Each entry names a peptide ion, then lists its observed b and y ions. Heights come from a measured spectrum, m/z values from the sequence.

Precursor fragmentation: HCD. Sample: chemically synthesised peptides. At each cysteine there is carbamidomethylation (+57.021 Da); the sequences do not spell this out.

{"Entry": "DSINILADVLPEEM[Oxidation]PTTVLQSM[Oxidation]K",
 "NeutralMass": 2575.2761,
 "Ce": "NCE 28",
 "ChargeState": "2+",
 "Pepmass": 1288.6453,
 "productMz": [203.066,294.148,316.150,381.180,430.193,509.239,543.277,622.323,656.361,721.391,727.398,761.860,822.439,842.425,923.487,941.494,1020.539,1054.578,1167.575,1296.617,1425.660,1522.713,1635.797,1734.865,1849.892,1920.929],
 "rel": [1,3,2,11,20,9,36,21,17,6,16,4,5,22,25,44,20,19,7,2,2,100,26,5,5,5],
 "ann": ["b2","y2","b3","y3","b4","y4","b5","y5","b6","y6","b7","y13++","y7","b8","y8","b9","y9","b10","y10","y11","y12","y13","y14","y15","y16","y17"]}

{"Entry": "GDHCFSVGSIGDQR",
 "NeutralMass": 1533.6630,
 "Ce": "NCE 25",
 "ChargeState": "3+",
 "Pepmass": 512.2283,
 "productMz": [175.119,294.659,303.178,310.115,338.175,352.626,366.685,402.161,416.220,418.204,430.671,470.145,474.187,475.226,530.729,588.310,617.214,675.342,704.246,732.363,803.314,831.432,860.336,947.368],
 "rel": [2,16,28,1,4,3,4,3,2,7,2,2,6,100,1,18,4,13,14,33,11,3,7,13],
 "ann": ["y1","y5++","y2","b3","y6++","b6++","y7++","b7++","y8++","y3","b8++","b4","b9++","y4","b10++","y5","b5","y6","b6","y7","b7","y8","b8","b9"]}

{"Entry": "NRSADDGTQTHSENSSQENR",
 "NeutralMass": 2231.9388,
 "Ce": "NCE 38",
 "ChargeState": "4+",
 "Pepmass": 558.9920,
 "productMz": [175.119,271.151,289.162,317.151,330.141,358.183,409.175,418.204,429.220,544.247,546.263,592.258,594.255,633.295,635.774,659.274,700.295,716.296,720.327,757.317,800.833,817.344,834.370,945.402,1046.450,1050.445],
 "rel": [20,11,45,3,5,5,7,76,15,45,100,14,9,38,12,40,26,32,13,32,9,10,8,9,14,12],
 "ann": ["y1","b2","y2","y5++","b6++","b3","b8++","y3","b4","b5","y4","b11++","y10++","y5","b12++","b6","b13++","b7","y6","b14++","b15++","b8","y7","b9","b10","y9"]}

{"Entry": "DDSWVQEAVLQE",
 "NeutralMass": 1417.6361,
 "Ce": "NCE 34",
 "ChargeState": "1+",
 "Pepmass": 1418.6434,
 "productMz": [231.061,276.119,318.093,389.203,504.173,559.309,603.241,731.299,860.342,931.379,1030.448,1143.532],
 "rel": [11,28,44,19,100,3,98,27,72,81,24,2],
 "ann": ["b2","y2","b3","y3","b4","y5","b5","b6","b7","b8","b9","b10"]}

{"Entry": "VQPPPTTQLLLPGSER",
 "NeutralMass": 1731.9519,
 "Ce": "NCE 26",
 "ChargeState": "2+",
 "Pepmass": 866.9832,
 "productMz": [175.119,228.134,545.268,656.367,658.352,704.893,753.420,771.436,849.446,884.520,1012.579,1113.626,1188.699,1311.727,1408.779,1505.832],
 "rel": [1,3,4,2,1,7,100,1,1,1,1,1,1,2,2,4],
 "ann": ["y1","b2","y5","y12++","y6","y13++","y14++","y7","b8","y8","y9","y10","b11","y12","y13","y14"]}

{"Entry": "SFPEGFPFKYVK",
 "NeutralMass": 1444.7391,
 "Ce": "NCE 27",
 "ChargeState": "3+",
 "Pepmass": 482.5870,
 "productMz": [147.113,235.108,246.181,269.173,391.234,409.245,464.768,493.279,537.340,557.800,606.327,679.861,684.408,781.461,928.529,985.551,1114.593],
 "rel": [9,15,4,1,7,6,1,5,5,12,100,1,2,32,3,23,9],
 "ann": ["y1","b2","y2","y4++","y6++","y3","y7++","y8++","y4","y9++","y10++","y11++","y5","y6","y7","y8","y9"]}

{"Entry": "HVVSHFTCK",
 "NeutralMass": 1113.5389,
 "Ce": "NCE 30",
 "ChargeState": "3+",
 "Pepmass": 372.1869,
 "productMz": [147.113,237.135,280.651,307.143,336.203,390.179,408.191,423.235,555.260,560.294],
 "rel": [86,100,64,61,32,33,55,44,76,34],
 "ann": ["y1","b2","b5++","y2","b3","y6++","y3","b4","y4","b5"]}

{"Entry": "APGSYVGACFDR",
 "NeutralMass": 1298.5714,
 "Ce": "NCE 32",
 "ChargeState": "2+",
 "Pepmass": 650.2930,
 "productMz": [169.097,175.119,226.119,290.146,313.151,437.214,575.282,597.245,614.774,632.304,668.282,725.304,824.372,987.435,1074.467,1131.489,1228.542],
 "rel": [14,21,7,2,10,3,3,9,37,1,12,100,61,34,24,67,4],
 "ann": ["b2","y1","b3","y2","b4","y3","b6","y4","y11++","b7","y5","y6","y7","y8","y9","y10","y11"]}

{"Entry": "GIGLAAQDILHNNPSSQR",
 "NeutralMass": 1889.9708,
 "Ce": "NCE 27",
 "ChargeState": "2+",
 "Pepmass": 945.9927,
 "productMz": [175.119,228.134,303.178,341.218,390.210,412.255,483.293,574.294,611.351,688.337,704.850,726.378,740.369,775.887,802.380,832.429,839.462,860.940,939.439,952.546,1052.523,1089.605,1165.607,1203.648,1280.634,1317.691,1408.693,1479.730,1550.767],
 "rel": [21,16,5,11,10,12,9,64,8,30,10,22,30,29,56,12,21,46,100,13,61,29,32,18,28,27,23,17,21],
 "ann": ["y1","b3","y2","b4","y3","b5","b6","y5","b7","y6","y12++","b8","y13++","y14++","y7","y15++","b9","y16++","y8","b10","y9","b11","y10","b12","y11","b13","y12","y13","y14"]}